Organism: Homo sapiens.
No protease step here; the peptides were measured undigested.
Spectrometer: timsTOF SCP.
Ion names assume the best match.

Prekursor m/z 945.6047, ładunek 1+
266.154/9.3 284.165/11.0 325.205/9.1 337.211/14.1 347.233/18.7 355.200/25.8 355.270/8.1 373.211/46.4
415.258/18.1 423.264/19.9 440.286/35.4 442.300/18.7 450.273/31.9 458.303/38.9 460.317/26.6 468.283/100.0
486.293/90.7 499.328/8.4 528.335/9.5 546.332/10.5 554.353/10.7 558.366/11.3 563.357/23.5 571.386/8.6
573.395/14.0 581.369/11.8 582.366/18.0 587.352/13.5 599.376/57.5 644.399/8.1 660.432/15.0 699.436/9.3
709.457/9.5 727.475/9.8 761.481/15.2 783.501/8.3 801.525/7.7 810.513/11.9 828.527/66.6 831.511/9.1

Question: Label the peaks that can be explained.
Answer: 347.233 y(3) | 355.200 b(4)-H2O | 355.270 int(LLK) | 373.211 b(4) | 415.258 int(LTSL) | 442.300 y(4)-H2O | 458.303 a(5) | 460.317 y(4) | 468.283 b(5)-H2O | 486.293 b(5) | 571.386 a(6) | 573.395 y(5) | 581.369 b(6)-H2O | 599.376 b(6) | 660.432 y(6) | 709.457 b(7)-H2O | 727.475 b(7) | 761.481 y(7) | 810.513 b(8)-H2O | 828.527 b(8)

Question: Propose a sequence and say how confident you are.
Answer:
1. ALTSLLKTV	0.99

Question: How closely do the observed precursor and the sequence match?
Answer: Expected m/z 945.5979; deviation +7.2 ppm.

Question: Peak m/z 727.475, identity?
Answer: mz=727.475; ion=b(7); description=the first 7 residues (ALTSLLK), charge 1+

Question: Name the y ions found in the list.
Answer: y3, y4, y5, y6 and y7.

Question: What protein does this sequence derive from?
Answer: AP-1 complex subunit gamma-1 (AP1G1, O43747), residues 328 to 336.